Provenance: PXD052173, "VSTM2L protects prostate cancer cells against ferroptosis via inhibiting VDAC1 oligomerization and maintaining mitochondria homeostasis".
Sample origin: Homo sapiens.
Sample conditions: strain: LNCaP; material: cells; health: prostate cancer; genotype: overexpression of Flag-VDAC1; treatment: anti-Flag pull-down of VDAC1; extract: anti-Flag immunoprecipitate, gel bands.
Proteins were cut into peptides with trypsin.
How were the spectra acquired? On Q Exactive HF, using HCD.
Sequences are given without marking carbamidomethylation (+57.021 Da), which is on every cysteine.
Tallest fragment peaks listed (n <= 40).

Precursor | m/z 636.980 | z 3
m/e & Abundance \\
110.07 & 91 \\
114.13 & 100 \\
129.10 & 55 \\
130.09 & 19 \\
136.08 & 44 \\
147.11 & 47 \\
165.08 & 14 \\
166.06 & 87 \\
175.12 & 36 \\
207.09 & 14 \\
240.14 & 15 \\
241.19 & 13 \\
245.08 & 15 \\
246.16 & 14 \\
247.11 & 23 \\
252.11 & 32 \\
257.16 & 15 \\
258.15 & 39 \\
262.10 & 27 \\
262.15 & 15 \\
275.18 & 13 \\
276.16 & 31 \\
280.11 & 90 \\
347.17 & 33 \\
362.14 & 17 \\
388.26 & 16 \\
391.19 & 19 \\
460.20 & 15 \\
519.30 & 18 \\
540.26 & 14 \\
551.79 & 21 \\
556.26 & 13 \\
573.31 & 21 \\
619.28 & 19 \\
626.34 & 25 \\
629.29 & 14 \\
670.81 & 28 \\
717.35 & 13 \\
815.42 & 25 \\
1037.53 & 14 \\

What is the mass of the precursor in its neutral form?
1907.918 Da; that is (m/z − 1.00728) times 3.

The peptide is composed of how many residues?
Its length is 16 residues.

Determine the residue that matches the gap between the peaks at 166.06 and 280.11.
Observed 114.05, residue mass 114.04, matched to asparagine (N).

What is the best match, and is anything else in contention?
(+27.99)-HNPTVTGHQEQTYLQK, 90%

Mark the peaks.
ion	m/z
imm. H	110.07
y1-H2O	129.10
y1-NH3	130.09
imm. Y	136.08
y1	147.11
b1	166.06
a2	252.11
y2-H2O	257.16
y2-NH3	258.15
b2-H2O	262.10
y2	275.18
b2	280.11
y3	388.26
b4-H2O	460.20
b10-H2O²⁺	556.26
b11²⁺	629.29
b12-H2O²⁺	670.81
y14²⁺	815.42
y8	1037.53

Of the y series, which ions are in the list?
y1, y2, y3, y8 and y14.

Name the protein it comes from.
La-related protein 4 (LARP4, Q71RC2), residues 413 to 428.

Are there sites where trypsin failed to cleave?
No missed cleavages.

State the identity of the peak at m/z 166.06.
That's b1 at m/z 166.06, in other words the first residue (H), charge 1+.